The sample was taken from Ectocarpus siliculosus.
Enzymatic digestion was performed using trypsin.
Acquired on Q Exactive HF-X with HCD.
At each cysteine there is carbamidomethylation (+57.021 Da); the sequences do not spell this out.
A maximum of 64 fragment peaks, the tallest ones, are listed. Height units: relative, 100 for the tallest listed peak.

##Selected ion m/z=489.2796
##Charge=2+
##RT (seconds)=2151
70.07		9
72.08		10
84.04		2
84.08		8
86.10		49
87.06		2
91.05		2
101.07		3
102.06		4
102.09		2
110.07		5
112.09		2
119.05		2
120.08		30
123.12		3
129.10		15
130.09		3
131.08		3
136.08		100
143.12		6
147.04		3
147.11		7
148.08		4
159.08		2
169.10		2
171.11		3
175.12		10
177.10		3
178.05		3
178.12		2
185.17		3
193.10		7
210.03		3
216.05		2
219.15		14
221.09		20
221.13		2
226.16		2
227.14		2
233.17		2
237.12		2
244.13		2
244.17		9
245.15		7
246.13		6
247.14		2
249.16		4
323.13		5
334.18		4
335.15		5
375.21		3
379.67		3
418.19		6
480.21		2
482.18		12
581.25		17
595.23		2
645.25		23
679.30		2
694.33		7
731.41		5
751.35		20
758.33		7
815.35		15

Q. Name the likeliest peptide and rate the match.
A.
1) FVDKIMPK | 95%

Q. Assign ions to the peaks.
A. 147.11 y1, 244.17 y2, 375.21 y3, 731.41 y6, 247.14 b2, 129.10 y1-H2O, 130.09 y1-NH3, 226.16 y2-H2O, 227.14 y2-NH3, 237.12 b4-NH3(2+), 219.15 a2, 334.18 a3, 70.07 imm(P), 72.08 imm(V), 84.08 imm(K-NH3), 86.10 imm(L/I), 120.08 imm(F)
Apparently also in the isolation window: YGLYM(+15.99)CR, charge 2, m/z 489.71; its peaks: 175.12 y1, 221.09 b2, 335.15 y2, 482.18 y3, 645.25 y4, 758.33 y5, 815.35 y6